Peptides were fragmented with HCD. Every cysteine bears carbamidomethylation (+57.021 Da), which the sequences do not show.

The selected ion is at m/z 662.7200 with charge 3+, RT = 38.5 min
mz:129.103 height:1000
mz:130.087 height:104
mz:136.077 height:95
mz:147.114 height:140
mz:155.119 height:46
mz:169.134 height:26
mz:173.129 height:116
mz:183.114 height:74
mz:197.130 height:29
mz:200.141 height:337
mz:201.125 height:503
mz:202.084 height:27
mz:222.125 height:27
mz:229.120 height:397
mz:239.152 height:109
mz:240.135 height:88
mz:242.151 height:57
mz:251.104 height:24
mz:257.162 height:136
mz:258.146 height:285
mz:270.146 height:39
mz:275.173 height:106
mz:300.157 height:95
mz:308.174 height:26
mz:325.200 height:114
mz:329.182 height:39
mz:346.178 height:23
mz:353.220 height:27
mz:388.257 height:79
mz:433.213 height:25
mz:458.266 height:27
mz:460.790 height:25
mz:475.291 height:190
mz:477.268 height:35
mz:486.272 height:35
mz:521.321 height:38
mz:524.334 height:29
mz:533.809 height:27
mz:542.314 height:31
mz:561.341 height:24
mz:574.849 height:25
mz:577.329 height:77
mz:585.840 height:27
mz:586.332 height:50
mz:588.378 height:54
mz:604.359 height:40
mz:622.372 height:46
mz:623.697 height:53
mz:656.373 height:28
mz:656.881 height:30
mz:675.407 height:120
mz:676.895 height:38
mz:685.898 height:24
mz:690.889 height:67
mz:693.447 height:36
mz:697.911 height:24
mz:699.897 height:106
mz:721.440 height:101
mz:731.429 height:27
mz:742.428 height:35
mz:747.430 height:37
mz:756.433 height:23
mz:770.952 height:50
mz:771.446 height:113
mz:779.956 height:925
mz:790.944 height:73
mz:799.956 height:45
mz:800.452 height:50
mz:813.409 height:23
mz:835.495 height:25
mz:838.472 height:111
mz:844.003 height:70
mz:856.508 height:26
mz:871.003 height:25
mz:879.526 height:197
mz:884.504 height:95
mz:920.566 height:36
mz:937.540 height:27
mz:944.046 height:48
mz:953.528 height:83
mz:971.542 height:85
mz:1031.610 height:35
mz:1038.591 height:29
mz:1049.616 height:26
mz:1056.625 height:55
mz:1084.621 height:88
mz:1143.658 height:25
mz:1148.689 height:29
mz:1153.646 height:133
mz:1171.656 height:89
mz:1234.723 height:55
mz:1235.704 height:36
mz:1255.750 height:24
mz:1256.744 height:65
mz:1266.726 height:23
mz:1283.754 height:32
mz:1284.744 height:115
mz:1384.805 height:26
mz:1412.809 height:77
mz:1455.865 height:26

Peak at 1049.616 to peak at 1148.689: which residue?
The difference is 99.073, which corresponds to valine (V), residue mass 99.068.

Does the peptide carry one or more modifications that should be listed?
No modifications to list.

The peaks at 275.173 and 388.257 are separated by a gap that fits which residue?
The observed gap, 113.084, agrees with the residue mass of leucine or isoleucine (L/I), 113.084.

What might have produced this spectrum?
VEAKPARPVTVYSISLQK (prob. 99%)

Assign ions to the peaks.
y1-H2O: 129.103
y14(2+): 779.956
a2: 201.125
b2: 229.120
int AK: 200.141
y2-NH3: 258.146
y16(2+): 879.526
y4: 475.291
y1: 147.114
y2-H2O: 257.162
y6: 675.407
int PAR: 325.200
y14-NH3(2+): 771.446
y7: 838.472
b13(2+): 699.897
y2: 275.173
y1-NH3: 130.087
Imm-Y: 136.077
b3: 300.157
y3: 388.257
b15-H2O(2+): 790.944
y15(2+): 844.003
b13-H2O(2+): 690.889
int LQ: 242.151
y11: 1234.723
y5: 588.378
y14-H2O(2+): 770.952
b15(2+)+i: 800.452
y17(2+): 944.046
int PARPVT: 622.372
b15(2+): 799.956
int EAK: 329.182
int PARPV: 521.321
b14-H2O(2+): 747.430
b10-H2O: 1031.610
b12(2+)+i: 656.881
y9: 1038.591
int PV: 197.130
b11: 1148.689
b12(2+): 656.373
y8: 937.540
y4-NH3: 458.266
y13(2+): 731.429
b10: 1049.616
int PV-CO: 169.134
y16-NH3(2+): 871.003
y15-NH3(2+): 835.495
b11(2+): 574.849
int YS: 251.104
b14(2+): 756.433

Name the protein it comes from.
Pseudouridylate synthase TRUB1 (TRUB1, Q8WWH5), residues 220 to 237.

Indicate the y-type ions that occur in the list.
y1, y2, y3, y4, y5, y6, y7, y8, y9, y11, y13, y14, y15, y16 and y17.